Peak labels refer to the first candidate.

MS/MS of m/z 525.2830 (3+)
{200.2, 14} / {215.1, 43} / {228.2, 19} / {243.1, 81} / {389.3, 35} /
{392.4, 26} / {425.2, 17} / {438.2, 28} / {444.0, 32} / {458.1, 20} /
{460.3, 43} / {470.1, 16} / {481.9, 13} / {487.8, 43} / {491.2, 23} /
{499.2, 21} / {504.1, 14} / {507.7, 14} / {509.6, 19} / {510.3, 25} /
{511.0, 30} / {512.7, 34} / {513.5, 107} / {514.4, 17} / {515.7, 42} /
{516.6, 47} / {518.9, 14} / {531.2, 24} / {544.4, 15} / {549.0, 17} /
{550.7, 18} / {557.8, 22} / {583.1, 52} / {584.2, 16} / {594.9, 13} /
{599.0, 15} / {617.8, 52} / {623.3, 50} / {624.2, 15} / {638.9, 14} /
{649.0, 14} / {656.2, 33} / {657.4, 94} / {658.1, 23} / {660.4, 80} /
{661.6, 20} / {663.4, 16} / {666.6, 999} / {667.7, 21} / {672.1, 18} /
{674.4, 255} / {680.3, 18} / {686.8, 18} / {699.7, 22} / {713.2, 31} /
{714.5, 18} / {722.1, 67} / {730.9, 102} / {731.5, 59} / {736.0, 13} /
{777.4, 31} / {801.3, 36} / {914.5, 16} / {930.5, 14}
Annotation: 215.1 is a2 | 243.1 is b2 | 389.3 is y3 | 460.3 is y4 | 513.5 is b9-H2O^2+ or y5-H2O | 531.2 is y5 | 657.4 is y12-H2O^2+ | 660.4 is y6 | 666.6 is y12^2+ | 730.9 is y13^2+ | 801.3 is b7
Best match: IESLKDDLEAALEK - confident, 99%
Modified residues: none; Calculated monoisotopic mass: 1572.8247 Da; Share of listed intensity explained: 52%; Bonds covered: 7 of 13; Observed mass: 1572.827 Da

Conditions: The study covers Bathymodiolus thermophilus and Bathymodiolus azoricus. The sample: material: gill tissue. Protein digestion was performed with trypsin. Fragment tolerance: 0.5 m/z.